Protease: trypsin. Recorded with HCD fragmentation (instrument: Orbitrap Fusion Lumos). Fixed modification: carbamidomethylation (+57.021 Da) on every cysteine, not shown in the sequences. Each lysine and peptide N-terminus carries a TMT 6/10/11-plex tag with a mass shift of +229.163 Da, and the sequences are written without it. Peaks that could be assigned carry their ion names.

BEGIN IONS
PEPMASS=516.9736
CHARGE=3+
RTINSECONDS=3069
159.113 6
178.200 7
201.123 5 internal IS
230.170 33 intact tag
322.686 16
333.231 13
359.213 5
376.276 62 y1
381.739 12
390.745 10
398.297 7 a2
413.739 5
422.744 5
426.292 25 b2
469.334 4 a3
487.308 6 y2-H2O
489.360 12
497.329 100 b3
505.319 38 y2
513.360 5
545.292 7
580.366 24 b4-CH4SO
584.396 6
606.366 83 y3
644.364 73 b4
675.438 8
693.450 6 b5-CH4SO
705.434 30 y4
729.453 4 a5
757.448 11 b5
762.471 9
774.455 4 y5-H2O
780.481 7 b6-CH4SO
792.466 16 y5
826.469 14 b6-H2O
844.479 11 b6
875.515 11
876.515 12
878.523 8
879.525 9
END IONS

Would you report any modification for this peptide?
Yes, modified as follows: oxidation on M4.

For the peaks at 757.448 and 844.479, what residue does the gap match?
A difference of 87.031 is observed; it matches serine (S), residue mass 87.032.

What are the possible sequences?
{"PVAM(+15.99)ISVTEK": "almost certain, 99%"}

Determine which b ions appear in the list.
b2, b3, b4, b5 and b6.

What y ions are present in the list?
y1, y2, y3, y4 and y5.

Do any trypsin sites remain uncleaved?
Count: 0.